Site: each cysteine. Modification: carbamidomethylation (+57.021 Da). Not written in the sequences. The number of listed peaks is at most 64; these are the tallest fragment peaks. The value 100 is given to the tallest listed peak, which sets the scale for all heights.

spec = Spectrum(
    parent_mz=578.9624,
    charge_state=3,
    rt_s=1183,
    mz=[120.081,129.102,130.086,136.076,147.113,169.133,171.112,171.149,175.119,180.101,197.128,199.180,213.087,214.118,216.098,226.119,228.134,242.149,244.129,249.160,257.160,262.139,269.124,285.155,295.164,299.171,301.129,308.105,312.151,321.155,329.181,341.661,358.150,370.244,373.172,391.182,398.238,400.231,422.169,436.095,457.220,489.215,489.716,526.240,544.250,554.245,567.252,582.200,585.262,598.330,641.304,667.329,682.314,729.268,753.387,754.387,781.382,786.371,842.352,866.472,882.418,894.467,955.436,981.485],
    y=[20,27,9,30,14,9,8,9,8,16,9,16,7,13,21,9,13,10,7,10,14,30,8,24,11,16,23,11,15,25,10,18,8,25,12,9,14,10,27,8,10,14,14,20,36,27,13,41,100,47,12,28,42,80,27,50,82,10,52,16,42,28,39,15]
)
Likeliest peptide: YHGVSPIVSQLYEDK
Confidence in the match: high, 99%
Could also be: nothing close
PTMs: none
Calculated monoisotopic mass: 1733.8625 Da
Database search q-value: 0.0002
Source protein: Tryptophan synthase beta chain (trpB, A3DER4)
Location: 342-356
Taxon: Acetivibrio thermocellus
Marked peaks: [(129.102, "y1-H2O+"), (130.086, "y1-NH3+"), (136.076, "Imm-Y"), (147.113, "y1+"), (244.129, "y2-H2O+"), (262.139, "y2+"), (301.129, "b2+"), (312.151, "b6-H2O++"), (321.155, "b6++"), (329.181, "int. SQL"), (358.150, "b3+"), (373.172, "y3-H2O+"), (391.182, "y3+"), (457.220, "b4+"), (526.240, "b5-H2O+"), (544.250, "b5+"), (554.245, "y4+"), (641.304, "b6+"), (667.329, "y5+"), (754.387, "b7+"), (786.371, "b14-NH3++"), (882.418, "y7+"), (981.485, "y8+")]

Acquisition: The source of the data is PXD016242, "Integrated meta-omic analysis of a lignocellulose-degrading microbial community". Enzyme: trypsin. Note that the data were acquired on Q Exactive with HCD fragmentation.